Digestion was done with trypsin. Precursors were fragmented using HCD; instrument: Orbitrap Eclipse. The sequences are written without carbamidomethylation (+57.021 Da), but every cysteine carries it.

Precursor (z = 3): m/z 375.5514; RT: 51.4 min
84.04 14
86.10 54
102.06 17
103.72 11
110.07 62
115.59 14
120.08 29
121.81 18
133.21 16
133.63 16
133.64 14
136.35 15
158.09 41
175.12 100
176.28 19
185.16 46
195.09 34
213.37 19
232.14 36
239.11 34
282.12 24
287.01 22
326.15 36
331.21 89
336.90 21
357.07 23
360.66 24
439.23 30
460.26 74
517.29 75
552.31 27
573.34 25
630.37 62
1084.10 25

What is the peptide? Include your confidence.
THSLLLEVGR
Confidence: almost certain
Alternative assignments: n/a

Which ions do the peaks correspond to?
84.04 = imm(E-H2O), 86.10 = imm(L/I), 102.06 = imm(E), 110.07 = imm(H), 158.09 = y1-NH3+, 175.12 = y1+, 232.14 = y2+, 239.11 = b2+, 326.15 = b3+, 331.21 = y3+, 439.23 = b4+, 460.26 = y4+, 552.31 = b5+, 573.34 = y5+

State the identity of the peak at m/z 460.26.
What appears at m/z 460.26 is y4+, namely the last 4 residues (EVGR), charge 1+.